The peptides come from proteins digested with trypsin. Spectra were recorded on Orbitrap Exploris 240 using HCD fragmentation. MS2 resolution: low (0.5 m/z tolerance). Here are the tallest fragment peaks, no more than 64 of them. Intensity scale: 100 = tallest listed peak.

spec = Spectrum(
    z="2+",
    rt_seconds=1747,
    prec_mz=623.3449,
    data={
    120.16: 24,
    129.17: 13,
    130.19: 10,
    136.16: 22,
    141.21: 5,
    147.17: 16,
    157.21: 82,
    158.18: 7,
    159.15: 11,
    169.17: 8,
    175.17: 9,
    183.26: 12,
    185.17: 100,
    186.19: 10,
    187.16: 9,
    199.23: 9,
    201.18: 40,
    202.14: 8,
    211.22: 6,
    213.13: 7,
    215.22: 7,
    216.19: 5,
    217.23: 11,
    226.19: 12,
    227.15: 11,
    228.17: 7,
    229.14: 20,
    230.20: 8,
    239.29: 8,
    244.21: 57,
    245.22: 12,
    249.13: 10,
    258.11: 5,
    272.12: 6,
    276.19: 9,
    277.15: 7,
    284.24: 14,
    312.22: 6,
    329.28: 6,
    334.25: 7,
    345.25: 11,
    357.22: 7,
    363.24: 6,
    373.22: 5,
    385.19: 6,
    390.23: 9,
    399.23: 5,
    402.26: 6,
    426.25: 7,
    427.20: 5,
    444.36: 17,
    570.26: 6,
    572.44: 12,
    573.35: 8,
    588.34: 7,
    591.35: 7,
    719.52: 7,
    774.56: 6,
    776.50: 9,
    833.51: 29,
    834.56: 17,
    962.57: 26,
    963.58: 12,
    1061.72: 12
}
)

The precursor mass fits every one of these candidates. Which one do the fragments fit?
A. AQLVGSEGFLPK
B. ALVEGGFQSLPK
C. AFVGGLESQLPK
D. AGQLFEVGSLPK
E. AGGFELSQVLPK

Which one? B, ALVEGGFQSLPK. In terms of matched b and y ions, the counts are 5 for A, 12 for B, 4 for C, 5 for D and 5 for E.

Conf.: 99%
Peak assignments: 185.17 [b2+]; 157.21 [a2+]; 244.21 [y2+]; 833.51 [y8+]; 962.57 [y9+]; 120.16 [F immonium]; 444.36 [y4+]; 834.56 [y8+ M+1]; 147.17 [y1+]; 284.24 [b3+]; 129.17 [y1-H2O+]; 226.19 [y2-H2O+]; 1061.72 [y10+]; 572.44 [y5+]; 963.58 [y9+ M+1]; 776.50 [y7+]; 357.22 [y3+]; 426.25 [y4-H2O+]; 719.52 [y6+]; 774.56 [a8+]